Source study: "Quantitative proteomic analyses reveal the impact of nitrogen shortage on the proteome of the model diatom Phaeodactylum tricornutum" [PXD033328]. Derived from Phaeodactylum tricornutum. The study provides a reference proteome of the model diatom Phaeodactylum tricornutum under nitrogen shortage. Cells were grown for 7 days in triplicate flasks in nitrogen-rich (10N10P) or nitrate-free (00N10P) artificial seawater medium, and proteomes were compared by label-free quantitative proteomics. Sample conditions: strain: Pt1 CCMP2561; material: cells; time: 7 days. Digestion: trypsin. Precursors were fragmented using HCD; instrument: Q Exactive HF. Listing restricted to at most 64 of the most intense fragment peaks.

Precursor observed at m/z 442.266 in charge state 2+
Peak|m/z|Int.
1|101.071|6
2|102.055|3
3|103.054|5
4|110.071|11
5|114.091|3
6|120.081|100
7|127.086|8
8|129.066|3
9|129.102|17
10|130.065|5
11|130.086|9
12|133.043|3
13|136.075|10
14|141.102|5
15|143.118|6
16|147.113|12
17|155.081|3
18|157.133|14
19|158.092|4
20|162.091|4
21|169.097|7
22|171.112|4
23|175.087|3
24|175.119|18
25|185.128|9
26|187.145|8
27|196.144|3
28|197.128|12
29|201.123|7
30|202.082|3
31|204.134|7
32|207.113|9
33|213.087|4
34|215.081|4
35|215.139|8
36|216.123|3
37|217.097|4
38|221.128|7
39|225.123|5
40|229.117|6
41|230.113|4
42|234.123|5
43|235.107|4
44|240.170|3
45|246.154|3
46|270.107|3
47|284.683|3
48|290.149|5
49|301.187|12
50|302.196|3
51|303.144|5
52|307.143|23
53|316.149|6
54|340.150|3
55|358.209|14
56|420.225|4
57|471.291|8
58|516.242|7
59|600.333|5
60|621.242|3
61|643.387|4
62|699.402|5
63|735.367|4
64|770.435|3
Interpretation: LAVEIGPGK
Probability correct: 99%
Formula: C40H70N10O12 | Share of listed intensity explained: 24% | From protein: tryptophan synthase (TRPB, B7G4U3) | Organism: Phaeodactylum tricornutum | Measured neutral mass: 882.517 Da | Residues the ladder does not order: none
Peak labels: 102.055 (imm E), 129.102 (y(1)-H2O+), 130.086 (y(1)-NH3+), 147.113 (y(1)+), 157.133 (a(2)+), 185.128 (b(2)+), 204.134 (y(2)+), 301.187 (y(3)+), 358.209 (y(4)+), 471.291 (y(5)+), 600.333 (y(6)+), 699.402 (y(7)+), 770.435 (y(8)+)